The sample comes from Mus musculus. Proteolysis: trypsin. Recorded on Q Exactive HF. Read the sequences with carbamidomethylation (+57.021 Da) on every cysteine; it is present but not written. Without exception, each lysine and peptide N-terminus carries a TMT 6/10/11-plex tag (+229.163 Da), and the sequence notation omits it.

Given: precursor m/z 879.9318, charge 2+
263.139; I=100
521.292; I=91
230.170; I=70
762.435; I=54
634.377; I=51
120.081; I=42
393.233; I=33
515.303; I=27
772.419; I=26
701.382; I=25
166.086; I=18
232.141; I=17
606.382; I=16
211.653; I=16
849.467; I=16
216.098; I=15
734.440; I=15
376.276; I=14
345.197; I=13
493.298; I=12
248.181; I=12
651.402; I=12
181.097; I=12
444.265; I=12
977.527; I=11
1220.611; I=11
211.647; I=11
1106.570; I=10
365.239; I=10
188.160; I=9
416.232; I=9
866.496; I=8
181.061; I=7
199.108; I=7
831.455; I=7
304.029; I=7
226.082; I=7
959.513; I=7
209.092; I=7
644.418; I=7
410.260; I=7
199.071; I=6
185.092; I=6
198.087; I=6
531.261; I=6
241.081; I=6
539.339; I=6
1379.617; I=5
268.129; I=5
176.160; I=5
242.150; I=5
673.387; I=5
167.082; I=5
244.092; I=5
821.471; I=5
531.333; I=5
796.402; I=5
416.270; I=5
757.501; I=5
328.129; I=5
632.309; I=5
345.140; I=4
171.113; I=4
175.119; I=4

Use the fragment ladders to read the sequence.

Neutral precursor mass: 1757.849 Da, from m/z 879.9318 at charge 2+.

From a start of one proton (1.007), the b ions read from the N-terminal end:
b1 393.233: +392.226 = Y with the terminal +229.16
b2 521.292: +128.059 = Q
b3 634.377: +113.085 = L/I
b4 762.435: +128.058 = Q
b5 849.467: +87.032 = S
b6 977.527: +128.060 = Q
b7 1106.570: +129.043 = E
b8 1220.611: +114.041 = N
Interval from the last b ion to the full peptide (MH+ less H2O): 520.23 = a gap, not read here

That gives YQLQSQEN(520.23 Da); these steps do not settle the rest. L stands for leucine or isoleucine, which have the same mass.

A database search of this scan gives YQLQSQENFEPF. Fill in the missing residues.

The gap of 520.23 is FEPF, calculated 520.232.
The whole peptide comes to 1757.846 Da, against 1757.849 measured.

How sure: 99%
Assigned peaks: 120.081 [F immonium] | 166.086 [y1] | 198.087 [int(QS-H2O)] | 216.098 [int(QS)] | 226.082 [int(EN-H2O)] | 230.170 [tag ion] | 242.150 [int(QL)] | 244.092 [int(EN)] | 263.139 [y2] | 345.140 [int(SQE)] | 365.239 [a1] | 393.233 [b1] | 493.298 [a2] | 521.292 [b2] | 606.382 [a3] | 634.377 [b3] | 734.440 [a4] | 762.435 [b4] | 821.471 [a5] | 831.455 [b5-H2O] | 849.467 [b5] | 959.513 [b6-H2O] | 977.527 [b6] | 1106.570 [b7] | 1220.611 [b8]